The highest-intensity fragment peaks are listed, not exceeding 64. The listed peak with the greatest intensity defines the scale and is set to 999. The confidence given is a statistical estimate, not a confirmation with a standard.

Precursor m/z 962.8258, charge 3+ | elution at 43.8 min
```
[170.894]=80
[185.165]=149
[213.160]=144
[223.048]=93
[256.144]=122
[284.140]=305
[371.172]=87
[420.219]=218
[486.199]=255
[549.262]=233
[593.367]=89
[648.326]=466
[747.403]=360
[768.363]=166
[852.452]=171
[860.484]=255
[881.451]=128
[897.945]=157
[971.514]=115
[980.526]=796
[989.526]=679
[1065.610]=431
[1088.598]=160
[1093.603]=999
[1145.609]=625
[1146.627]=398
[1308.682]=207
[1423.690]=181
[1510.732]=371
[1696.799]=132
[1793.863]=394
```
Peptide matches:
- VIAERDPAQLPWSDYGVEIVVESTGR [99%]
Formula: C128H200N34O42
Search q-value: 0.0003
Neutral mass: 2885.456 Da
Residues the ladder does not order: V1-I2, A3-A8, S23-R26
Fragment annotation: 185.165 a2; 213.160 b2; 256.144 internal PW-CO; 284.140 internal PW; 371.172 internal PWS; 420.219 y4; 486.199 internal PWSD; 549.262 y5; 648.326 y6; 747.403 y7; 852.452 b8; 860.484 y8; 971.514 y9-H2O; 980.526 b9; 989.526 y9; 1065.610 a10; 1088.598 y10; 1093.603 b10; 1145.609 y11; 1308.682 y12; 1423.690 y13; 1510.732 y14; 1696.799 y15; 1793.863 y16

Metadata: Protease used: trypsin. The spectra come from Q Exactive HF, and fragmentation was by HCD.